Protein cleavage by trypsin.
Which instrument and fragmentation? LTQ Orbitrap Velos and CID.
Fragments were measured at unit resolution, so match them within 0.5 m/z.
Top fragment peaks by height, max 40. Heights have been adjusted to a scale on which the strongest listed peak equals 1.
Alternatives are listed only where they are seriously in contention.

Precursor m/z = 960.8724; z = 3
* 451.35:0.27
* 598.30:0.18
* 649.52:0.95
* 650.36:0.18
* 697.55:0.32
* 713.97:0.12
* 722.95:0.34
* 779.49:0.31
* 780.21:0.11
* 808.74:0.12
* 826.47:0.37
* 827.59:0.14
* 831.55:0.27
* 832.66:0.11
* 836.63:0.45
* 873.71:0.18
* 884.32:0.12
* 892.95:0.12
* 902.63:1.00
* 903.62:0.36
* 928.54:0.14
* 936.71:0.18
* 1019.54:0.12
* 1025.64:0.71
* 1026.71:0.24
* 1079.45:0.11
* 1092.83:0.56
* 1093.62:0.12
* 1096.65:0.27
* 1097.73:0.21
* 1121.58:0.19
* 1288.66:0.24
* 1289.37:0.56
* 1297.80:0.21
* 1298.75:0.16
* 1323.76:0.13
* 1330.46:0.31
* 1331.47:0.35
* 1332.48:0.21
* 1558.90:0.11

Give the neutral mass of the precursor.
2879.595 Da, obtained as 3 × (m/z − 1.00728).

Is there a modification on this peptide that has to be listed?
Yes, specifically an iTRAQ 8-plex tag on the N-terminus, oxidation on M22 and an iTRAQ 8-plex tag on K23.

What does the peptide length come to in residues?
23 residues in total.

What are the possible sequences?
[iTRAQ8plex]-VAAGDLAPINAFIGGLAAQEVM[Oxidation]K[iTRAQ8plex] (secure)

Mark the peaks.
451.35 -> y1, 598.30 -> y2, 649.52 -> b11 2+, 697.55 -> y3, 713.97 -> b12-H2O 2+, 722.95 -> b12 2+, 779.49 -> b13 2+, 826.47 -> y4, 827.59 -> y4 13C, 831.55 -> b6, 832.66 -> b6 13C, 836.63 -> b15 2+, 892.95 -> b16 2+, 902.63 -> b7, 903.62 -> b7 13C, 928.54 -> b17 2+, 1025.64 -> y6, 1026.71 -> y6 13C, 1092.83 -> b20 2+, 1096.65 -> y7, 1097.73 -> y7 13C, 1297.80 -> b11, 1298.75 -> b11 13C, 1323.76 -> y10

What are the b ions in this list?
b6, b7, b11, b12, b13, b15, b16, b17 and b20.